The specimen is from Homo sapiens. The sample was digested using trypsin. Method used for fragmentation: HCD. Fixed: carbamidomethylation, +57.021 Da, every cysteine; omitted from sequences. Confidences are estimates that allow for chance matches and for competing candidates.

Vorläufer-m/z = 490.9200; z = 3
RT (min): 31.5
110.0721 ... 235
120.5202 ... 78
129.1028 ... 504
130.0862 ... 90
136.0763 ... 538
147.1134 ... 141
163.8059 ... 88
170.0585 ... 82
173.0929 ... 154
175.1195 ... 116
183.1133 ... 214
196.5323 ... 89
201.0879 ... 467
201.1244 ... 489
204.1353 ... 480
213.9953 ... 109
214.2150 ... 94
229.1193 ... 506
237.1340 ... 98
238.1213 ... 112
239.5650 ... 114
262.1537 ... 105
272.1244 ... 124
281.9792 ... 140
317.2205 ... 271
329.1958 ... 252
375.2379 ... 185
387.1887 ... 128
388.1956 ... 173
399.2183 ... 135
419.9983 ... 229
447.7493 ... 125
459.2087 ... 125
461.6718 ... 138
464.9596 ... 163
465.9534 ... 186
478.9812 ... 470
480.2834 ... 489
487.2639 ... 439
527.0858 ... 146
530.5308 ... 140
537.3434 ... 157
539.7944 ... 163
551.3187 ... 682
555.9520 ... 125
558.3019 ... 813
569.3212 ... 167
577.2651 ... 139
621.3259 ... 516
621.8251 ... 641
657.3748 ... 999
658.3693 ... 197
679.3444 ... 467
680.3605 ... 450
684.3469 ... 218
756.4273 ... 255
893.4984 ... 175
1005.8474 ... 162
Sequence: LDYGQHVVAGTPGR isolated at M+1 (confidence 90%)
Mods: none; Theoretical neutral mass: 1468.7423 Da; Matched intensity: 39%; Observed mass: 1469.738 Da (M+1 peak); Order taken from the database: L1-D2, G4-Q5, H6-V7, G10-T11, P12-G13
Peak annotations: {"immonium H": 110.0721, "immonium Y": 136.0763, "y1+": 175.1195, "a2+": 201.1244, "b2+": 229.1193, "y3+": 329.1958, "y5+": 487.2639, "y11++": 539.7944, "y6+": 558.3019, "b5+": 577.2651, "y12++": 621.3259, "y12++ isotope": 621.8251, "y7+": 657.3748, "y9+": 893.4984}